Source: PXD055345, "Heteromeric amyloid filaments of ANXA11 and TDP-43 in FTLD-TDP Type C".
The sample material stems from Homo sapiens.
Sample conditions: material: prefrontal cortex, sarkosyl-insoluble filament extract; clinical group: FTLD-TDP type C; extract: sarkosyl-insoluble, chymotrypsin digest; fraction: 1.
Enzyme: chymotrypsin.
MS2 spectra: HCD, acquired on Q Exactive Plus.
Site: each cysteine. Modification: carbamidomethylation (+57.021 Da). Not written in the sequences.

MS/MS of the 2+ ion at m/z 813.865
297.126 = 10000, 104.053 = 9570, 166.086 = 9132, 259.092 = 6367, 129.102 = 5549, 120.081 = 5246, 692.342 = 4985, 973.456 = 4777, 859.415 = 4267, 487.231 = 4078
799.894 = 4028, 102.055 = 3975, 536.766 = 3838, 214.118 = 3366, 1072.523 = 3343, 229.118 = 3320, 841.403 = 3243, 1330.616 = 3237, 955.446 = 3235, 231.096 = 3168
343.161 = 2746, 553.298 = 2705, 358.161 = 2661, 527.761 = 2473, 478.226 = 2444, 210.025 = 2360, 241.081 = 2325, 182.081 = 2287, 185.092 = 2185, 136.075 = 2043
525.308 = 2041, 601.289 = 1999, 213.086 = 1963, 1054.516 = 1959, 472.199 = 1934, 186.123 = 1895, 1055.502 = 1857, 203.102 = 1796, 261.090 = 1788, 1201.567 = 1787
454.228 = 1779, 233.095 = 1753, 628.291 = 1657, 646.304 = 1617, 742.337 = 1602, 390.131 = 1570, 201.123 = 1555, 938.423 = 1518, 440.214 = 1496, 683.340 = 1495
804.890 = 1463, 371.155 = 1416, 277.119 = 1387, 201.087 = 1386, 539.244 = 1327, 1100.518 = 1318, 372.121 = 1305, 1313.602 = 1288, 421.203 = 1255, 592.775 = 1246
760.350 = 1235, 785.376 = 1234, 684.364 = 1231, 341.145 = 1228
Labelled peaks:
166.086: y1
297.126: y2
231.096: b2
646.304: b6
760.350: b7
859.415: b8
973.456: b9
487.231: b9^2
1072.523: b10
536.766: b10^2
1201.567: b11
601.289: b11^2
1330.616: b12
213.086: b2-18
371.155: b4-18
628.291: b6-18
742.337: b7-18
841.403: b8-18
421.203: b8-18^2
955.446: b9-18
478.226: b9-18^2
1054.516: b10-18
1055.502: b10-17
527.761: b10-18^2
592.775: b11-17^2
102.055: a1
203.102: a2
186.123: NV-28 internal
201.123: VE-28 internal
214.118: NV internal
229.118: VE internal
233.095: EM-28 internal
241.081: EE-18 internal
259.092: EE internal
261.090: EM internal
343.161: ENV internal
358.161: VEE internal
372.121: EEM-18 internal
390.131: EEM internal
104.053: immonium M
120.081: immonium F
Putative IDs:
  ETSAKENVNVEEMF - 99%
Mods: none; Theoretical neutral mass: 1625.7243 Da; Matched intensity: 73%; Cleavages seen: 9 of 13; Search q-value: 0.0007; Source protein: Ras-related protein Rab-35 (RAB35, Q15286); Residues: 148-161; Neutral mass: 1625.715 Da